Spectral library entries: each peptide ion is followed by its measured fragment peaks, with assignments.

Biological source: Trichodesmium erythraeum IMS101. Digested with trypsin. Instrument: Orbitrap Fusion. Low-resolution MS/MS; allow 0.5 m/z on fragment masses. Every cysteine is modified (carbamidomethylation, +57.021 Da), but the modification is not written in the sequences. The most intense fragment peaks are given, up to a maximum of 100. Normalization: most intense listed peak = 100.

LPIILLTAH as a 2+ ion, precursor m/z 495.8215
129.15 5
136.03 9
143.15 4
155.71 4
156.03 81 [y1]
157.02 11
171.11 5
175.07 6
183.09 100 [a2]
183.45 6
184.20 9
199.12 19
209.16 6
210.82 7
211.14 81 [b2]
212.03 11
215.14 6
226.12 4
227.10 59 [y2]
227.78 4
228.16 9
239.06 8
268.19 5
285.09 4
288.08 4
289.02 3
295.14 4
296.20 4 [a3]
308.12 26
309.19 7
310.17 11 [y3-H2O]
316.11 4
324.16 38 [b3]
325.19 12
328.12 54 [y3]
328.48 4
329.14 9
340.37 8
341.22 4
355.08 4
365.06 3
380.84 3
381.20 17
390.11 4
395.21 3
396.28 4
397.16 5
399.22 8
400.21 4
408.21 7
409.33 11
410.25 3
416.67 4
423.29 13
424.23 7
426.19 4
437.27 31 [b4]
438.24 9 [b4 M+1]
439.19 8
439.74 6
440.19 5
441.22 44 [y4]
442.22 12 [y4 M+1]
443.19 6
444.21 8
449.22 4
451.09 4
454.09 4
461.24 8
468.29 5
477.86 5
478.22 10
483.16 5
484.28 4
512.30 7
519.19 5
522.37 5
536.44 4
537.33 4
548.23 5
550.41 8 [b5]
551.31 7
553.85 4
554.28 56 [y5]
554.70 6
555.28 21
591.40 5
623.47 4
628.73 6
629.32 4
649.35 10 [y6-H2O]
662.39 3
667.35 61 [y6]
667.74 4
668.42 30
677.30 5
780.50 26 [y7]
781.51 12 [y7 M+1]
877.49 8 [y8]
878.55 4 [y8 M+1]
Est. probability: 99%